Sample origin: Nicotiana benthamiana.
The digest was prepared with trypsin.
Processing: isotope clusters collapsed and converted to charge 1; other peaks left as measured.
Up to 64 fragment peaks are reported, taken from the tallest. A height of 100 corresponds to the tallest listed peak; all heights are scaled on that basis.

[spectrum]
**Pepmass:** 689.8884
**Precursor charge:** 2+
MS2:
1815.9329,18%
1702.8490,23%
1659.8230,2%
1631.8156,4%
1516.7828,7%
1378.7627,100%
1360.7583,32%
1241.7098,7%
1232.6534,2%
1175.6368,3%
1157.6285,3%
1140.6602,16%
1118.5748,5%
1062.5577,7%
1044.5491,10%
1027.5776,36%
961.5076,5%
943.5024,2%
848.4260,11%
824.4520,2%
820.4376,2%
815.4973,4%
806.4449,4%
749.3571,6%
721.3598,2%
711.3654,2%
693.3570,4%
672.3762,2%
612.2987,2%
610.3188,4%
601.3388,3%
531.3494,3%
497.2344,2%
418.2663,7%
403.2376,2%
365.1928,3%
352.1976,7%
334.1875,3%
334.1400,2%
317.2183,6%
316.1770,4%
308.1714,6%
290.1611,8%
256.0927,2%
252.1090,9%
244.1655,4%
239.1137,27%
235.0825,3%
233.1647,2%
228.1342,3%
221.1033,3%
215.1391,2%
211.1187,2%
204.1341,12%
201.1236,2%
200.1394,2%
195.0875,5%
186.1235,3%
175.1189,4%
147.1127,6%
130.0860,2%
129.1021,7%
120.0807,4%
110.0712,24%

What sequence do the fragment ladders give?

Neutral precursor mass: 1377.762 Da, from m/z 689.8884 at charge 2+.

y ladder (C-terminus first), start = water + proton (19.018):
y1 147.1127: +128.0949 = K
y2 204.1341: +57.0214 = G
y3 317.2183: +113.0842 = L/I
y4 418.2663: +101.0480 = T
y5 531.3494: +113.0831 = L/I
y(n) 815.4973: +284.1479 = a gap (could be Q + R, in either order)
y(n) 1027.5776: +212.0803 = a gap (could be D + P, in either order)
y(n) 1140.6602: +113.0826 = L/I
y(n) 1241.7098: +101.0496 = T
Delta mass, final y ion to intact peptide (MH+): 137.06 = H

We read the b series from the N-terminus, starting from a proton (1.007):
b2 239.1137: +238.1064 = a gap (could be H + T, in either order)
b3 352.1976: +113.0839 = L/I
b(n) 749.3571: +397.1595 = a stretch that the mass alone does not identify
b(n) 848.4260: +99.0689 = V
b(n) 961.5076: +113.0816 = L/I
b(n) 1062.5577: +101.0501 = T
b(n) 1175.6368: +113.0791 = L/I
b(n) 1232.6534: +57.0166 = G
Taking water and the last b ion from MH+ leaves 128.11 = K

Given the precursor mass, the b ion at 749.3571 and the y ion at 815.4973 break bonds that are 185.08 apart: a gap (could be A + N, or G + Q, in either order)

These singly charged ions give only part of the sequence: HTL[212.0803 Da][185.08 Da]VLTLGK. I and L are not distinguished.

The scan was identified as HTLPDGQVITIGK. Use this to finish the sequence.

- PD: calculated 212.080, observed 212.0803
- GQ: calculated 185.080, observed 185.08
Whole peptide: calculated 1377.762 Da, measured 1377.762.

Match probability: 99%
Peaks accounted for: 110.07: imm. H, 129.10: y1-H2O, 130.09: y1-NH3, 147.11: y1, 186.12: y2-H2O, 200.14: internal QV-CO, 204.13: y2, 211.12: a2, 215.14: internal TL, 221.10: b2-H2O, 228.13: internal QV, 239.11: b2, 317.22: y3, 334.19: b3-H2O, 352.20: b3, 418.27: y4, 497.23: internal PDGQV, 531.35: y5, 610.32: internal PDGQVI, 721.36: a7, 749.36: b7, 815.50: y8, 848.43: b8, 943.50: b9-H2O, 961.51: b9, 1027.58: y10, 1044.55: b10-H2O, 1062.56: b10, 1140.66: y11, 1157.63: b11-H2O, 1175.64: b11, 1232.65: b12, 1241.71: y12, 1378.76: p